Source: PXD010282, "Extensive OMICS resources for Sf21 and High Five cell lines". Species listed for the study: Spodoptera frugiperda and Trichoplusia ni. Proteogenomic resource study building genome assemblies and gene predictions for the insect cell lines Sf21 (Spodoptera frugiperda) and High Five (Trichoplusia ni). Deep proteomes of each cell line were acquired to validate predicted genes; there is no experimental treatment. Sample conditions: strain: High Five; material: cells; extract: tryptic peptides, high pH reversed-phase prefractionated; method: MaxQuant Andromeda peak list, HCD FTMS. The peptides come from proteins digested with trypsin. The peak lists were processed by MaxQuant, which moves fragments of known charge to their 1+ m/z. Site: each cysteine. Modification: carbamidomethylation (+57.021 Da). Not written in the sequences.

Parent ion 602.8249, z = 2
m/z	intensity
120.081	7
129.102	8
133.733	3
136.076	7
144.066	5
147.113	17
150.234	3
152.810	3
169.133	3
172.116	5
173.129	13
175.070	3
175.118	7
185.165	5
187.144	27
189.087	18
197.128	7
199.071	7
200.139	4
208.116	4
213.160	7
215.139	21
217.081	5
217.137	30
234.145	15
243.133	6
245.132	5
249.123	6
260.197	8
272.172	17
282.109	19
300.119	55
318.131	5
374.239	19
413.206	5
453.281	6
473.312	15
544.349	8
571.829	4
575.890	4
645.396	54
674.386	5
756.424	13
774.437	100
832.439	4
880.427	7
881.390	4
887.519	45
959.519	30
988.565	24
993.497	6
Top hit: DTTLETAVNIK [secure]
Modifications: none
Elemental formula: C51H89N13O20
Error: +0.5 ppm
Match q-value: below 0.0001
Measured neutral mass: 1203.635 Da
Stretches of unproven order: D1-T2
Peak labels:
mz,ion
129.102,y1-H2O
147.113,y1
187.144,internal TL-CO
189.087,a2
197.128,internal TL-H2O
199.071,b2-H2O
215.139,internal TL
217.081,b2
243.133,internal LE
260.197,y2
300.119,b3-H2O
318.131,b3
374.239,y3
413.206,b4-H2O
473.312,y4
544.349,y5
645.396,y6
756.424,y7-H2O
774.437,y7
887.519,y8
988.565,y9